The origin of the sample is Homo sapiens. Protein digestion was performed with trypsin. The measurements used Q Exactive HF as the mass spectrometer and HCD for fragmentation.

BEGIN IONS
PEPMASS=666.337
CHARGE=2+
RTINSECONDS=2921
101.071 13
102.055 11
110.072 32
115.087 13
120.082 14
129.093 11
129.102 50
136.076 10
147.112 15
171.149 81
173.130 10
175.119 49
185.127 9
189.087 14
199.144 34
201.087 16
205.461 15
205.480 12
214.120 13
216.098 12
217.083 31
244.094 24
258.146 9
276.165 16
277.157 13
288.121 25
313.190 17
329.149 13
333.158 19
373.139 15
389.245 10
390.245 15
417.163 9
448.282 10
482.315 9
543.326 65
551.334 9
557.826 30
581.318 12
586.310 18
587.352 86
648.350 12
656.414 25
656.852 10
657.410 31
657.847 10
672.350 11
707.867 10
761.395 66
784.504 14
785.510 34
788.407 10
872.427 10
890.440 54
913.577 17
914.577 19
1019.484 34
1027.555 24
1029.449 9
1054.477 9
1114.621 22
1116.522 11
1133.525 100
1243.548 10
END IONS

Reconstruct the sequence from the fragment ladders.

The precursor has m/z 666.337 and charge 2+, which gives a neutral mass of 1330.659 Da.

y ions, from the C-terminus, starting at water plus a proton (19.018):
y1 175.119: +156.101 = R
y2 276.165: +101.046 = T
y3 389.245: +113.080 = L/I
y5 587.352: +198.107 = maybe P + T; order not shown
y? 761.395: +174.043 = a gap, not read here
y? 890.440: +129.045 = E
y? 1019.484: +129.044 = E
y? 1133.525: +114.041 = N
From the end of the y ladder to the whole peptide (MH+): 198.14 = a gap consistent with V + V

Starting from a proton (1.007), the b series reads from the N-terminus:
b2 199.144: +198.137 = a gap consistent with V + V
b3 313.190: +114.046 = N

The steps fix <198.137>NEE<174.043><198.107>LTR, where a mass stands for residues that they leave open. Leu and Ile weigh the same, so both are written L.

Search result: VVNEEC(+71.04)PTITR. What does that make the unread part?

198.137: VV, 198.137 by calculation
174.043: C(+71.04), 174.046 by calculation
198.107: PT, 198.100 by calculation
Calculated mass 1330.655 Da; observed 1330.659 Da.

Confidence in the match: high, 90%
Peaks accounted for: 102.06 imm. E; 171.15 a2; 175.12 y1; 199.14 b2; 276.17 y2; 313.19 b3; 389.25 y3; 587.35 y5; 761.40 y6; 872.43 y7-H2O; 890.44 y7; 1019.48 y8; 1133.53 y9